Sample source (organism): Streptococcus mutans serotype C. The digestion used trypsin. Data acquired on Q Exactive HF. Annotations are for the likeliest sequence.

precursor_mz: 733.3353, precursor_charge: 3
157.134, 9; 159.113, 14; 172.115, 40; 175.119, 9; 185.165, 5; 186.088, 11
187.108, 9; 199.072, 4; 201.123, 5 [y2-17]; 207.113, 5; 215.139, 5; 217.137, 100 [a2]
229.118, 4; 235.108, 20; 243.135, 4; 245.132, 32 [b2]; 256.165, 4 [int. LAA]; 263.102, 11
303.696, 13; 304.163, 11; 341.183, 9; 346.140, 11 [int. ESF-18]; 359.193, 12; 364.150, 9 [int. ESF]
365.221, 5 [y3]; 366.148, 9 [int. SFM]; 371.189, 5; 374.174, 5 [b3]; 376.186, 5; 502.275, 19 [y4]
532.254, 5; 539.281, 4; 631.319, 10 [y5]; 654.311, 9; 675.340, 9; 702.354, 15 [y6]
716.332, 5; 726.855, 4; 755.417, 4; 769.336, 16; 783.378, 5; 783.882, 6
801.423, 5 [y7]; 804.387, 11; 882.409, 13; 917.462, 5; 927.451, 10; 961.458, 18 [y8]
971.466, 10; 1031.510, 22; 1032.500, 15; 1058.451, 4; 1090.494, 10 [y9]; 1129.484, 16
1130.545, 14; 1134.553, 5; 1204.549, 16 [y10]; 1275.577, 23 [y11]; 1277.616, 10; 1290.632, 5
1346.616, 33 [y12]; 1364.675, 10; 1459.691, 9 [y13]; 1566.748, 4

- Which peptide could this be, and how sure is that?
  MIESFMLAANEC(+57.02)VAEHFAK
Assignment confidence: highly likely
Lower-ranked matches: none found

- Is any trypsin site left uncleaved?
  No.